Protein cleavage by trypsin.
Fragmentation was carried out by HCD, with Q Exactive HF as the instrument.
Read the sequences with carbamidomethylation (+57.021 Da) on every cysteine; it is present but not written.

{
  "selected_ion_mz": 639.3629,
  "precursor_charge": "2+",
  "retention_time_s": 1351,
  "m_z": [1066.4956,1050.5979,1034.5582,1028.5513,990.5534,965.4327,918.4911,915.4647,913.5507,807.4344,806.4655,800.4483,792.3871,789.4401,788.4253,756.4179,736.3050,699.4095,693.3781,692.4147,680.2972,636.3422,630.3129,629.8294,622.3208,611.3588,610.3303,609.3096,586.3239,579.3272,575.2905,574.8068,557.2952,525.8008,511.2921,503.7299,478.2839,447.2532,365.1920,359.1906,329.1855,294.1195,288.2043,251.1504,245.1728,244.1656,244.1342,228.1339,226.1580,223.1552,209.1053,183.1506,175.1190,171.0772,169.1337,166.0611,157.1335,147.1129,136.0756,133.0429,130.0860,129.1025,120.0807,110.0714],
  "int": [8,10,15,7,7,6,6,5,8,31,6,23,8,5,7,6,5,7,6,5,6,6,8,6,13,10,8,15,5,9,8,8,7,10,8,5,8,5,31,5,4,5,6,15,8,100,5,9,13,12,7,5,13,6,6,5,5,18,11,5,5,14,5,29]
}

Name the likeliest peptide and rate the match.
VQHLTGGLIDPK (confidence 0.99)

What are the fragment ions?
| m/z | ion |
|---|---|
| 110.0714 | imm(H) |
| 129.1025 | y1-H2O |
| 130.0860 | y1-NH3 |
| 147.1129 | y1 |
| 223.1552 | int. HL-CO |
| 228.1339 | b2 |
| 244.1656 | y2 |
| 251.1504 | int. HL |
| 359.1906 | y3 |
| 365.1920 | b3 |
| 478.2839 | b4 |
| 525.8008 | y10(2+) |
| 557.2952 | b11-H2O(2+) |
| 579.3272 | b5 |
| 636.3422 | b6 |
| 693.3781 | b7 |
| 699.4095 | y7 |
| 789.4401 | b8-NH3 |
| 800.4483 | y8 |
| 806.4655 | b8 |
| 913.5507 | y9 |
| 1034.5582 | b10 |
| 1050.5979 | y10 |

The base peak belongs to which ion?
You are looking at y2 at m/z 244.1656, which corresponds to the last 2 residues (PK), charge 1+.